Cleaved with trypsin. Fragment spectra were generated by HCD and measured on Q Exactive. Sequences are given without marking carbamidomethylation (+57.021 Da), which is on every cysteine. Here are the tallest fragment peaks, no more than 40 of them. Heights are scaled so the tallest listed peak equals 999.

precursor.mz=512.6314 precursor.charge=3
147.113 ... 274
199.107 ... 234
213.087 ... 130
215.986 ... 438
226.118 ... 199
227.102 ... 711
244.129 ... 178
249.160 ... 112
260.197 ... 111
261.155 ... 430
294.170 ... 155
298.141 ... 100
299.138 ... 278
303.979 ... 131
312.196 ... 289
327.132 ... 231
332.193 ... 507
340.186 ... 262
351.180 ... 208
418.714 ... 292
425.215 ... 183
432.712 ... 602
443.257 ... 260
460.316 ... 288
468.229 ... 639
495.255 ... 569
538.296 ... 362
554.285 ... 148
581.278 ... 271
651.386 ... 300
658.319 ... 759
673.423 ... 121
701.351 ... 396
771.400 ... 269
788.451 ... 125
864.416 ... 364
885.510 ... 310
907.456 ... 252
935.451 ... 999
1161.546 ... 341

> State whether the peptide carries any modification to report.
No, nothing to report.

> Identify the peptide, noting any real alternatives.
SSLHLIPDNVSLLK - 0.99

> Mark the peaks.
y1 (147.113); y2 (260.197); b4 (425.215); y8²⁺ (443.257); y4 (460.316); b5 (538.296); b6 (651.386); y6 (673.423); y7 (788.451); y8 (885.510)
Likely also present: RHPYFYAPELLYYANK [z=4] - y2 (261.155); b2 (294.170); y3 (332.193); y4 (495.255); b4 (554.285); y5 (658.319); b5 (701.351); y6 (771.400); b6 (864.416); b7 (935.451); b9 (1161.546)